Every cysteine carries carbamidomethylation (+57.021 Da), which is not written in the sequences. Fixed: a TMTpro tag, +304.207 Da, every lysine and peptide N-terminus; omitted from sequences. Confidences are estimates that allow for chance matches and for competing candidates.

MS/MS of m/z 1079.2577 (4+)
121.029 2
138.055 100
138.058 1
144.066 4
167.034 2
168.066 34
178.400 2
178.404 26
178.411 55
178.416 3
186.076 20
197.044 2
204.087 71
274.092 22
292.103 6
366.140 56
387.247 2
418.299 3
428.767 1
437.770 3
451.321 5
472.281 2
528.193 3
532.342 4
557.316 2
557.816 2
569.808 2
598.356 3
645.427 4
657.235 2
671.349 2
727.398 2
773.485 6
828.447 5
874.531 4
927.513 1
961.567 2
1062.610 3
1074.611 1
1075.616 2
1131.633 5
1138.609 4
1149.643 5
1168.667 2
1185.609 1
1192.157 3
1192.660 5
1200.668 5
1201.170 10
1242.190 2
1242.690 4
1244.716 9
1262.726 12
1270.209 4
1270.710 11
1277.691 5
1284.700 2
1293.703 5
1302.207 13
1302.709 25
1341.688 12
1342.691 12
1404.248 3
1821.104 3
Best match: LNLQTSTSIPN[+1913.6770]VTEM[+15.9949]K
Probability correct: 0.90
Modifications: an N-glycan of composition HexNAc4Hex5NeuAc1 on N11 and oxidation on M15
Formula: C164[13C]14H299N27[15N]4O87S
Calculated monoisotopic mass: 4312.9997 Da
Source protein: Integrin alpha-2 (ITGA2, P17301)
Protein positions: 95-110
Species: Homo sapiens
Peak assignments:
* 138.06 = HexNAc fragment oxonium
* 144.07 = HexNAc fragment oxonium
* 168.07 = HexNAc-2H2O oxonium
* 186.08 = HexNAc-H2O oxonium
* 204.09 = HexNAc oxonium
* 274.09 = NeuAc-H2O oxonium
* 292.10 = NeuAc oxonium
* 366.14 = HexHexNAc oxonium
* 418.30 = b1+
* 451.32 = y1+
* 528.19 = Hex2HexNAc oxonium
* 532.34 = b2+
* 569.81 = y7++
* 598.36 = y2+
* 645.43 = b3+
* 657.24 = HexHexNAcNeuAc oxonium
* 727.40 = y3+
* 773.49 = b4+
* 828.45 = y4+
* 874.53 = b5+
* 927.51 = y5+
* 961.57 = b6+
* 1062.61 = b7+
* 1074.61 = y7-CH4SO+
* 1075.62 = y7-CH4SO+ isotope
* 1131.63 = b8-H2O+
* 1138.61 = y7+
* 1149.64 = b8+
* 1200.67 = Y0++
* 1201.17 = Y0++ isotope
* 1244.72 = b9-H2O+
* 1262.73 = b9+
* 1302.21 = Y1++
* 1302.71 = Y1++ isotope

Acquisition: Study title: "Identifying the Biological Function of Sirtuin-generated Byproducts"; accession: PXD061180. Sample from Homo sapiens. Sample details: strain: HCT116; material: cell lysate; extract: soluble fraction after 48-58 °C heat gradient; multiplexed treatments: water control, O-acetyl-ADP-ribose, ADP-ribose, nicotinamide, NAD, AMP (1 mM each). The protease used was trypsin. Instrument: Orbitrap Fusion Lumos (fragmentation by HCD).